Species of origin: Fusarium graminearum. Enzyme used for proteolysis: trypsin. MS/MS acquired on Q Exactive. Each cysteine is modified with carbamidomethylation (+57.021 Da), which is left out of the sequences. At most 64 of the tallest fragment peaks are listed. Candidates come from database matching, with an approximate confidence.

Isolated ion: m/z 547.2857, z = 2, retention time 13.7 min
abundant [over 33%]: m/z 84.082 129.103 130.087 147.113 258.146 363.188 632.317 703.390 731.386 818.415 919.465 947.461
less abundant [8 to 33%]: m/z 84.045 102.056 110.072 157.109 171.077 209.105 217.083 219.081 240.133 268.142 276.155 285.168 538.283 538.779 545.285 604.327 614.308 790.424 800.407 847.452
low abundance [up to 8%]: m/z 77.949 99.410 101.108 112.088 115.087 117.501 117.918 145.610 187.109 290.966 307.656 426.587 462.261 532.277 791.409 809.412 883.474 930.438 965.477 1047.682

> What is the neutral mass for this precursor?
Applying (m/z − 1.00728) × 2 yields 1092.557 Da.

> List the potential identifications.
RQPYSVSEK
ID confidence: confident, 99%
Also possible: none

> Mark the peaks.
84.045 → immonium E-H2O
84.082 → immonium K-NH3
101.108 → immonium K
102.056 → immonium E
112.088 → immonium R-NH3
129.103 → y1-H2O
130.087 → y1-NH3
147.113 → y1
187.109 → internal SV
217.083 → internal SE
258.146 → y2-H2O
268.142 → b2-NH3
276.155 → y2
285.168 → b2
307.656 → b5-H2O^2
363.188 → y3
462.261 → y4
538.283 → p-H2O^2
538.779 → p-NH3^2
545.285 → b4
614.308 → b5-H2O
632.317 → b5
703.390 → a6
731.386 → b6
790.424 → a7
800.407 → b7-H2O
809.412 → y7
818.415 → b7
919.465 → a8
930.438 → b8-NH3
947.461 → b8

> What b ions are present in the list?
b2, b4, b5, b6, b7 and b8.